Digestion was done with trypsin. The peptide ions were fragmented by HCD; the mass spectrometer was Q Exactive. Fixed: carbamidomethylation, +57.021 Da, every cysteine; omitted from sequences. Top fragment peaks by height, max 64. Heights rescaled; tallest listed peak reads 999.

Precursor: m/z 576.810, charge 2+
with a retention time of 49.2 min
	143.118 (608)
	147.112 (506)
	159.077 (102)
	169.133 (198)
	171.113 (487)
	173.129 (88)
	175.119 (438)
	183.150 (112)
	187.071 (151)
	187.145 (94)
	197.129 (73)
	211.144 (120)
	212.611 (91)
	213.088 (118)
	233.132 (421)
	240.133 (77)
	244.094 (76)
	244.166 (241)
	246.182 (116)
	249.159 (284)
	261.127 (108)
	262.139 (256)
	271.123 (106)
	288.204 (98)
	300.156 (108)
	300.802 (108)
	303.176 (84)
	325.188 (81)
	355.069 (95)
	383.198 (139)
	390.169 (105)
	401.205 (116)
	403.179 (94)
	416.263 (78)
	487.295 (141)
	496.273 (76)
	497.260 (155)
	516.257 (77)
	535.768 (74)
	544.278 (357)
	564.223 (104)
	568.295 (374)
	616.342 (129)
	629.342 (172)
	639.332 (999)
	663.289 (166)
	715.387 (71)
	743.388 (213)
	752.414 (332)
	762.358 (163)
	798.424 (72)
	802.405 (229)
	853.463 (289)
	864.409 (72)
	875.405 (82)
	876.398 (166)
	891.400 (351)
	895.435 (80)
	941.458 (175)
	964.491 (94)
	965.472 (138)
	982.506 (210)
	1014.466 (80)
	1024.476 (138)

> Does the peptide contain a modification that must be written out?
Negative.

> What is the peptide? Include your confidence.
GLETLAANHAR, probability 0.99

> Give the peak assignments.
639.332 is y6; 143.118 is a2; 171.113 is b2; 175.119 is y1; 568.295 is y5; 752.414 is y7; 853.463 is y8; 982.506 is y9; 497.260 is y4; 965.472 is y9-NH3; 401.205 is b4; 300.156 is b3; 964.491 is y9-H2O; 496.273 is b5-H2O
Probable second peptide in the scan: MRDILNM[Oxidation]DK, 2+, precursor 576.28. Ions: 147.112 is y1; 262.139 is y2; 403.179 is b3; 516.257 is b4; 629.342 is b5; 743.388 is b6; 864.409 is y7